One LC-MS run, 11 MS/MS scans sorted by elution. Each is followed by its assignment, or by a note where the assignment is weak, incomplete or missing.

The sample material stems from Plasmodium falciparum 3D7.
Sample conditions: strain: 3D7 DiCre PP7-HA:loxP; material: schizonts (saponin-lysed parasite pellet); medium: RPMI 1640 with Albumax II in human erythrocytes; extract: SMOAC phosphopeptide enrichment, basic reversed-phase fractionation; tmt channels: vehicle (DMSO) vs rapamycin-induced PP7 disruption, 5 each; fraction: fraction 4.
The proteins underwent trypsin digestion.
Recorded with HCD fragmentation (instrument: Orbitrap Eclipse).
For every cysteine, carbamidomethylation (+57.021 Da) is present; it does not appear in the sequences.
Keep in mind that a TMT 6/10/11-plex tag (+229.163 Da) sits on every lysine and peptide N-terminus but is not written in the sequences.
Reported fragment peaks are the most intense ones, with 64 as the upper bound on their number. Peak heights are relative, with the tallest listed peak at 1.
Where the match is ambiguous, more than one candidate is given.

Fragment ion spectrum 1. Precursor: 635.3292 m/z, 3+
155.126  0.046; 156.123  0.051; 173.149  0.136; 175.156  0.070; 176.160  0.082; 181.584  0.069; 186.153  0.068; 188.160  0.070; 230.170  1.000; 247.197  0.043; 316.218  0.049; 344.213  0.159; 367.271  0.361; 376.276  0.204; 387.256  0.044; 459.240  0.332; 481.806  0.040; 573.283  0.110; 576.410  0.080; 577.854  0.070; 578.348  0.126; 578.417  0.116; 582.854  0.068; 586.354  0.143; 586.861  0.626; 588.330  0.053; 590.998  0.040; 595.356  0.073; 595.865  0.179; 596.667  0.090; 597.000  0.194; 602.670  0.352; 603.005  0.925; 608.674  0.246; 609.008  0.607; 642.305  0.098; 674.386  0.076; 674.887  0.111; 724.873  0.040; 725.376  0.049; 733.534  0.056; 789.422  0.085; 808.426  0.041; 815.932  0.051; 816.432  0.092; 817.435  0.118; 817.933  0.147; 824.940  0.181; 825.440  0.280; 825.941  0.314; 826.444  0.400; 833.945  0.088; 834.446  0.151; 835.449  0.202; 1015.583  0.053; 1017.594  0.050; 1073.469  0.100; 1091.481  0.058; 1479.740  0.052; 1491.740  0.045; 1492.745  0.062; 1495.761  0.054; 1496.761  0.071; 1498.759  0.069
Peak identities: nothing assigned
ID: unassigned

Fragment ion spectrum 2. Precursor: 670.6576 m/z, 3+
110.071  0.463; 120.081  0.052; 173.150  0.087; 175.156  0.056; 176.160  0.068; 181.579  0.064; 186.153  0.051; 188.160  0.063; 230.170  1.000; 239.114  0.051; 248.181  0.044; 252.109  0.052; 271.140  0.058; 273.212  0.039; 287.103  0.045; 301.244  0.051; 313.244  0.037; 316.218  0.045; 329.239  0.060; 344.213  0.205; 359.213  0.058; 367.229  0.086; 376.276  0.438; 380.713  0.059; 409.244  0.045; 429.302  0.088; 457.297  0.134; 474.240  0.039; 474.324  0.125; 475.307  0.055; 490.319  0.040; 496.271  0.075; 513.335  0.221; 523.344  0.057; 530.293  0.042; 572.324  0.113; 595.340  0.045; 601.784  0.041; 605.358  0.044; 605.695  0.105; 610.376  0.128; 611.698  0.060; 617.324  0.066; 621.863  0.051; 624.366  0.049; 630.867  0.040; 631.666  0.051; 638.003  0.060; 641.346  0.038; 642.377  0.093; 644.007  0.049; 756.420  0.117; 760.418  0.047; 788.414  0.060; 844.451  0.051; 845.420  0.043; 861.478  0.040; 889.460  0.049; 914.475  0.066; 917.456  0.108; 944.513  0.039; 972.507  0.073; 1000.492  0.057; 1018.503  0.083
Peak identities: 120.08 is imm(F), 230.17 is tag ion, 359.21 is b1, 376.28 is y1, 474.24 is b2, 523.34 is y2, 610.38 is y3, 638.00 is prec-98(3+)
ID: EDRQSSN[Deamidated]S[Phospho]SVSFK, tentative; else EDRQSSNSS[Phospho]VSFK isolated at M+1, speculative; else EDRQSSNS[Phospho]SVSFK isolated at M+1, speculative; else EDRQSS[Phospho]NSSVSFK isolated at M+1, speculative

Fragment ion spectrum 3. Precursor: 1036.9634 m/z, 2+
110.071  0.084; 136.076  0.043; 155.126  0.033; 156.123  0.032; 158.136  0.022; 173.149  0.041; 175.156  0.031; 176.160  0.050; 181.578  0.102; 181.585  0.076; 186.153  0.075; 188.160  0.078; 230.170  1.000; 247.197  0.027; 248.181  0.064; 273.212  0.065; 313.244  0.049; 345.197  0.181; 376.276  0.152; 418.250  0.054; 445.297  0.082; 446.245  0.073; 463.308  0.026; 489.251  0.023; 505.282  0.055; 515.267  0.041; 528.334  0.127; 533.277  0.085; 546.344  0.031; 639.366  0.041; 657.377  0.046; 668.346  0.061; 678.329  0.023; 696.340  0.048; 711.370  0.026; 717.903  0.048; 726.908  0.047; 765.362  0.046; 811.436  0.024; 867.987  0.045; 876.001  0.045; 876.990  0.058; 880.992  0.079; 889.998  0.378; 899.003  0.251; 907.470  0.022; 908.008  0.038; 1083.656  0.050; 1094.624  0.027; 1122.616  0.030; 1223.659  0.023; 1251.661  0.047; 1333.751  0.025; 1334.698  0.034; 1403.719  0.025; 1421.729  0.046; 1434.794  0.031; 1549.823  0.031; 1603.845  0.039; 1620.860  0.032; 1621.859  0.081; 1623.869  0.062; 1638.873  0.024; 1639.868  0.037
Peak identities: 136.08 is imm(Y), 230.17 is tag ion, 345.20 is b1, 376.28 is y1, 418.25 is a2, 445.30 is y2-98, 446.25 is b2, 505.28 is a3, 515.27 is b3-18, 533.28 is b3, 668.35 is a4, 678.33 is b4-18, 696.34 is b4, 765.36 is b5-98, 1122.62 is b6-98, 1251.66 is b7-98
ID: DTSYS[Phospho]KET[Phospho]S[Phospho]K, firm

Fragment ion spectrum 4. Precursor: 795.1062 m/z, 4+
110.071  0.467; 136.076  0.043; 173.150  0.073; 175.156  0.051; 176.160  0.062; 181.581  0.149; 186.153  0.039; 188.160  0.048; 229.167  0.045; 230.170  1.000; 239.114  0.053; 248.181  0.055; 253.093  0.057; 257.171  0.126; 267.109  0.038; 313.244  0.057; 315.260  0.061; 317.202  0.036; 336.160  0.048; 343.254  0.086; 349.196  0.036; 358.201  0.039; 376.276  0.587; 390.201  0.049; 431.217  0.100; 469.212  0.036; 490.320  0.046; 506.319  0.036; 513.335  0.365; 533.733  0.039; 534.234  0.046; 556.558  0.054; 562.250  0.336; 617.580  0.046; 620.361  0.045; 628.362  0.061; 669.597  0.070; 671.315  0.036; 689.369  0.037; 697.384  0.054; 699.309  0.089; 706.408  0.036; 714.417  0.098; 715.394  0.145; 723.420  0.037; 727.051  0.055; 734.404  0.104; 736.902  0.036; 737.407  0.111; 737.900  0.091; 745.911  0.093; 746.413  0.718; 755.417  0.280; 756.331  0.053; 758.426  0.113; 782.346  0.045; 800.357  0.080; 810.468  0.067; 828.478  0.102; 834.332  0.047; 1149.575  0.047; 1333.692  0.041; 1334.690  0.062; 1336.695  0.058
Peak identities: 110.07 is imm(H), 230.17 is tag ion, 257.17 is y2(2+), 349.20 is y4-18(2+), 358.20 is y4(2+), 376.28 is y1, 390.20 is b1, 469.21 is b6(2+), 513.34 is y2, 533.73 is b7(2+), 534.23 is b7(2+) isotope, 562.25 is b3, 628.36 is y3, 671.32 is a4, 697.38 is y4-18, 699.31 is b4, 715.39 is y4, 782.35 is b5-18, 800.36 is b5, 810.47 is y5-18, 828.48 is y5
ID: CGDHTHETSCHDNSSS[Phospho]LILSDHK isolated at M+2, speculative; else CGDHTHETSCHDNS[Phospho]SSLILSDHK isolated at M+2, speculative; else CGDHTHETSCHDNSS[Phospho]SLILSDHK isolated at M+2, speculative; else CGDHTHETS[Phospho]CHDNSSSLILSDHK isolated at M+2, speculative

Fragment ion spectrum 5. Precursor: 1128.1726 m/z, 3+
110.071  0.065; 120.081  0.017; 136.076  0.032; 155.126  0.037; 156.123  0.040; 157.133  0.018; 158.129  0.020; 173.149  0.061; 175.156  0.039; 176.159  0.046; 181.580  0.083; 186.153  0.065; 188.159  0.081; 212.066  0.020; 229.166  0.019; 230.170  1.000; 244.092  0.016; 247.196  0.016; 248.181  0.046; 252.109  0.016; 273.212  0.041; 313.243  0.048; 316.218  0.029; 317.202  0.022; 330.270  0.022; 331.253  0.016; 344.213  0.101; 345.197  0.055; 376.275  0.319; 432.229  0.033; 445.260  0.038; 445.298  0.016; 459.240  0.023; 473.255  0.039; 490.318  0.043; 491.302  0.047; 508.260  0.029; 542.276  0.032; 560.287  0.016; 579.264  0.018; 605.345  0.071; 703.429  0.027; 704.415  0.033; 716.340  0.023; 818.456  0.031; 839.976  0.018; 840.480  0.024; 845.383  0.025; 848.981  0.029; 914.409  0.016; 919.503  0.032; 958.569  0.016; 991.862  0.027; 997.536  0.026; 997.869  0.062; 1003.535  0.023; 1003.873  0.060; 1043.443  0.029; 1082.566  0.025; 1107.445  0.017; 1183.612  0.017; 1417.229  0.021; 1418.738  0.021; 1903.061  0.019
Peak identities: 136.08 is imm(Y), 230.17 is tag ion, 316.22 is a1, 344.21 is b1, 376.28 is y1, 445.26 is a2, 473.26 is b2, 491.30 is y2, 542.28 is b3-18, 560.29 is b3, 605.35 is y3, 704.42 is y4, 818.46 is y5, 919.50 is y6, 1082.57 is y7, 1183.61 is y8
ID: NESS[Phospho]KS[Phospho]S[Phospho]KNT[Phospho]ETYTNVNDK, tentative; else NES[Phospho]S[Phospho]KS[Phospho]S[Phospho]KNTETYTNVNDK, speculative; else NES[Phospho]S[Phospho]KSS[Phospho]KNT[Phospho]ETYTNVNDK, speculative; else NES[Phospho]S[Phospho]KS[Phospho]SKNT[Phospho]ETYTNVNDK, speculative

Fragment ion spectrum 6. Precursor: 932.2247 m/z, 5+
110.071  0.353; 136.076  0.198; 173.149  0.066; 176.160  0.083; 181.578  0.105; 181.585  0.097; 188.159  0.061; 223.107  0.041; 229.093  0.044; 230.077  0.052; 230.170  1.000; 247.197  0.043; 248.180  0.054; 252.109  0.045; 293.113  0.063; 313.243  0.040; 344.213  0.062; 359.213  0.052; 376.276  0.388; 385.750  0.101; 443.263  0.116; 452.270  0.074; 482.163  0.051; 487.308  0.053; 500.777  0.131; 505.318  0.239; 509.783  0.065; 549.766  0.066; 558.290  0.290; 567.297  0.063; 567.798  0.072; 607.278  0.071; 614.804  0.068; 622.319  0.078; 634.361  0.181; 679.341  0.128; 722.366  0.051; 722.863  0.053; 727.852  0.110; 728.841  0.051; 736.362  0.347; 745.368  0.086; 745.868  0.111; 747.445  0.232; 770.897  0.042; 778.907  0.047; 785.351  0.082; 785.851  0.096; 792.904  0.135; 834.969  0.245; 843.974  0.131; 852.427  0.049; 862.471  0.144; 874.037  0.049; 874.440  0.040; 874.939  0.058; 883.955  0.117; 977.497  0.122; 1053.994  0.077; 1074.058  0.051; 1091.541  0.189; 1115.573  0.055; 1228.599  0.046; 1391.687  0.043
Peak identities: 110.07 is imm(H), 136.08 is imm(Y), 229.09 is int(NN), 230.08 is int(ND), 230.17 is tag ion, 252.11 is int(HN), 293.11 is int(YE), 344.21 is b1, 376.28 is y1, 385.75 is b3-98(2+), 443.26 is b4-98(2+), 482.16 is int(HNDD), 487.31 is y2-18, 500.78 is b5-98(2+), 505.32 is y2, 549.77 is b5(2+), 558.29 is b6-98(2+), 607.28 is b6(2+), 614.80 is y8(2+), 622.32 is b7-98(2+), 634.36 is y3, 679.34 is b8-98(2+), 736.36 is b9-98(2+), 747.45 is y4, 785.35 is b9(2+), 785.85 is b9(2+) isotope, 792.90 is b10-98(2+), 862.47 is y5, 874.44 is b11-98(2+), 874.94 is b11-98(2+) isotope, 977.50 is y6, 1091.54 is y7, 1115.57 is b6-98, 1228.60 is y8
ID: NKS[Phospho]DDDQNNIYENDIVNKS[Phospho]AS[Phospho]HHNDDLEEK, fair; else NKS[Phospho]DDDQNNIY[Phospho]ENDIVNKS[Phospho]ASHHNDDLEEK, speculative; else NKS[Phospho]DDDQNNIY[Phospho]ENDIVNKSAS[Phospho]HHNDDLEEK, speculative

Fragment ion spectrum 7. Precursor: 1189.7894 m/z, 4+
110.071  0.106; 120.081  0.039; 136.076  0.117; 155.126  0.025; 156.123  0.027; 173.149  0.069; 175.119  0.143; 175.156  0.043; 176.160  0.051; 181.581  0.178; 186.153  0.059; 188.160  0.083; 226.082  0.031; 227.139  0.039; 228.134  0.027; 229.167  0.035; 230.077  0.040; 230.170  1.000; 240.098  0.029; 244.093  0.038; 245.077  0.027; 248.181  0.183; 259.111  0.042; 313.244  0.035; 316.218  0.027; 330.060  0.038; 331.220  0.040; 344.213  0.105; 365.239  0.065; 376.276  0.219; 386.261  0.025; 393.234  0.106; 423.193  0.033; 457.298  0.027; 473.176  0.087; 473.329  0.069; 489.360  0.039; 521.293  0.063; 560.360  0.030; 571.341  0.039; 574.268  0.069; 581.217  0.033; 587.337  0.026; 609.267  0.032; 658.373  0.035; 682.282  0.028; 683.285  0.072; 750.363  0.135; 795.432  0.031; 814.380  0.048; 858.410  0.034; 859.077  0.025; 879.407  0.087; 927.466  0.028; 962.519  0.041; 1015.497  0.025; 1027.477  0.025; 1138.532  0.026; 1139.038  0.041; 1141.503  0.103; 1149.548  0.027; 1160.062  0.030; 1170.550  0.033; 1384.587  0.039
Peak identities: 110.07 is imm(H), 120.08 is imm(F), 136.08 is imm(Y), 175.12 is y1, 228.13 is int(AVG), 230.17 is tag ion, 331.22 is y2, 365.24 is a1, 393.23 is b1, 521.29 is b2, 587.34 is int(KND), 658.37 is int(KNDA), 750.36 is b4, 814.38 is y6-17, 879.41 is b5, 927.47 is y7-17, 1138.53 is b15-98(2+), 1139.04 is b15-98(2+) isotope, 1141.50 is b7, 1170.55 is y9-17, 1384.59 is b9
ID: YQNDEFDENVS[Phospho]HKNDAVGSIAYEM[Oxidation]EQNEINEQERR isolated at M+1, tentative; else YQNDEFDENVSHKNDAVGS[Phospho]IAYEM[Oxidation]EQNEINEQERR isolated at M+1, speculative; else YQNDEFDENVSHKNDAVGSIAY[Phospho]EM[Oxidation]EQNEINEQERR isolated at M+1, speculative

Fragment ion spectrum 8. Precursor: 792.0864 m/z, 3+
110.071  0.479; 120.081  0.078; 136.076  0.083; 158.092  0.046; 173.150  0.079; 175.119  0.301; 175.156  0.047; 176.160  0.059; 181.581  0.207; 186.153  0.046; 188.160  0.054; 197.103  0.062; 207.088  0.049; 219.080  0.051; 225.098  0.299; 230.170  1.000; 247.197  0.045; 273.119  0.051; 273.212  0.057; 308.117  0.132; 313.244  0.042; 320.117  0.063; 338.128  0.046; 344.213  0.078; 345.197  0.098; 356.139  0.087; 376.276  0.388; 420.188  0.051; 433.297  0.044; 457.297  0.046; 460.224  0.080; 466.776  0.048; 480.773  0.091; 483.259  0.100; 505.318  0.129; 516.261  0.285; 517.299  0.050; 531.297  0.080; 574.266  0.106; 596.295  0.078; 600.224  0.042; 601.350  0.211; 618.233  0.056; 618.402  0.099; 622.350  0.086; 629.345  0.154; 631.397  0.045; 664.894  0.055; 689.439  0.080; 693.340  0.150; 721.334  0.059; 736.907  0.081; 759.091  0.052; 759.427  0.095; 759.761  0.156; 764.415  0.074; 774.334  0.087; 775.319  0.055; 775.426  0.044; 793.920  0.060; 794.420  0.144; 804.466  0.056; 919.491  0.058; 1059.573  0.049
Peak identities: 230.17 is tag ion, 345.20 is b1, 376.28 is y1, 480.77 is b4(2+), 505.32 is y2, 531.30 is b5(2+), 618.40 is y3, 622.35 is b7-98(2+), 689.44 is y4, 759.09 is prec-98(3+), 759.43 is prec-98(3+) isotope, 759.76 is prec-98(3+) 2nd isotope, 793.92 is b10-98(2+), 794.42 is b10-98(2+) isotope, 804.47 is y5, 919.49 is y6
ID: DKEETIS[Phospho]IDDALEK isolated at M+1, good; else DKEET[Phospho]ISIDDALEK isolated at M+1, speculative

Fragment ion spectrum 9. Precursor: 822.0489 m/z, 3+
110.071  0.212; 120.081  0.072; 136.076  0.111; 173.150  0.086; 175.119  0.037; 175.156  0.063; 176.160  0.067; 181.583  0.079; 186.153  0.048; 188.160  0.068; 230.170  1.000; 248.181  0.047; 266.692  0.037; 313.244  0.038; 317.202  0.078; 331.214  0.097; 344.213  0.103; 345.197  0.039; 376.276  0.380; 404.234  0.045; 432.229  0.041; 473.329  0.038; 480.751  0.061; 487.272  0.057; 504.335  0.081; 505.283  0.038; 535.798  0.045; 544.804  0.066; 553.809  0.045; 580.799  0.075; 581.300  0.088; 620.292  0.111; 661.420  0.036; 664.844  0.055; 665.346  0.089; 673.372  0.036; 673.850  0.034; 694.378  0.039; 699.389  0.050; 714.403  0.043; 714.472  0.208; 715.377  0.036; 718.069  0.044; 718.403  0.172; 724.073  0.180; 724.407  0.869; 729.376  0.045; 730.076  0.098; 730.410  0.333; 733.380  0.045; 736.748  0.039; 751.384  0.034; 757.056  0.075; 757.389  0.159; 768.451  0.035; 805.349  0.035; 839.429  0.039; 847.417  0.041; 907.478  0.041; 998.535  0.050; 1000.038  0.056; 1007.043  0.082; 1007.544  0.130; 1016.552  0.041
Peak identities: 120.08 is imm(F), 230.17 is tag ion, 317.20 is b1, 376.28 is y1, 404.23 is b2, 487.27 is b3-18, 504.34 is y2, 505.28 is b3, 673.37 is b5-98, 714.47 is y4
ID: SSTVS[Phospho]FS[Phospho]RDVS[Phospho]QPLQK, tentative; else SST[Phospho]VSFS[Phospho]RDVS[Phospho]QPLQK, speculative

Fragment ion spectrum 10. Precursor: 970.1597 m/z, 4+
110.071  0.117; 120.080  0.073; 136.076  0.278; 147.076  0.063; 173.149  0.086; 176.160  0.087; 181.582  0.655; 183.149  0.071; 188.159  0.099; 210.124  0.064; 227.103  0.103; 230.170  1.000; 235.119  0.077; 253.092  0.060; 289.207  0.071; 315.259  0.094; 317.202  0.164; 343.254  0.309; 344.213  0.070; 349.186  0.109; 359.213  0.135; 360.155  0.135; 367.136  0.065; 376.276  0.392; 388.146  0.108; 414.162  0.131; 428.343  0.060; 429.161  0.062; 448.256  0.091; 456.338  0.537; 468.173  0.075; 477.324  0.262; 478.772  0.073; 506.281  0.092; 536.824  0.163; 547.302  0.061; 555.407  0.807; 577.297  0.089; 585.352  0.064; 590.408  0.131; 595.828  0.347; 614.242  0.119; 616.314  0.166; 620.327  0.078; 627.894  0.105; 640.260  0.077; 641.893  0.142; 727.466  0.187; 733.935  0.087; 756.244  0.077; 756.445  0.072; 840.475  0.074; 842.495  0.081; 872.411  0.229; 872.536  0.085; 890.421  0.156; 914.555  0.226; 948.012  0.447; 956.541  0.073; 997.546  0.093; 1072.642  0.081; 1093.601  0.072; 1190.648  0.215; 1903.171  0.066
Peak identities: 110.07 is imm(H), 120.08 is imm(F), 136.08 is imm(Y), 230.17 is tag ion, 235.12 is int(PH), 253.09 is int(DH), 315.26 is a1, 343.25 is b1, 360.16 is int(PFD), 367.14 is int(HND), 376.28 is y1, 428.34 is a2, 456.34 is b2, 477.32 is y2, 478.77 is y6(2+), 547.30 is y7(2+), 555.41 is b3, 590.41 is y3, 595.83 is y8(2+), 727.47 is y4, 842.50 is y5, 914.56 is b6, 956.54 is y6, 1093.60 is y7, 1190.65 is y8
ID: LIVPFDY[Phospho]NDES[Phospho]S[Phospho]NTNDS[Phospho]NIPHNDHITK, speculative; else LIVPFDY[Phospho]NDES[Phospho]S[Phospho]NT[Phospho]NDSNIPHNDHITK, speculative; else LIVPFDYNDES[Phospho]S[Phospho]NT[Phospho]NDS[Phospho]NIPHNDHITK, speculative; else LIVPFDY[Phospho]NDES[Phospho]SNT[Phospho]NDS[Phospho]NIPHNDHITK, speculative

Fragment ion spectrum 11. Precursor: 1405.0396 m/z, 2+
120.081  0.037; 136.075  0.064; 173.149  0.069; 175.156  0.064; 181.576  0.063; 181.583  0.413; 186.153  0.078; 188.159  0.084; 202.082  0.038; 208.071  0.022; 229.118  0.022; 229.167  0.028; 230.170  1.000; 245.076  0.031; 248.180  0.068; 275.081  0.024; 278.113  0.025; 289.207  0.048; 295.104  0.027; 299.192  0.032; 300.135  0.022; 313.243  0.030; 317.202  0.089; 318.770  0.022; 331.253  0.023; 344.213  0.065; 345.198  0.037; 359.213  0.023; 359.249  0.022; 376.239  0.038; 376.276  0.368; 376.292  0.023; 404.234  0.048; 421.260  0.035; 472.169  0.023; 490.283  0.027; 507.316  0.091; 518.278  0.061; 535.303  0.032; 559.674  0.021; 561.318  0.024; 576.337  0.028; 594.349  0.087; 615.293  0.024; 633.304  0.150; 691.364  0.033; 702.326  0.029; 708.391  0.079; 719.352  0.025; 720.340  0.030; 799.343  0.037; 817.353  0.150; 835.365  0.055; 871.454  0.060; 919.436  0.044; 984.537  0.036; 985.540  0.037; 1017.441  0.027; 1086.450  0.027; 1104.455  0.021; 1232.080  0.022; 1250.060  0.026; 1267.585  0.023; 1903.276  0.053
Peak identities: nothing assigned
ID: unassigned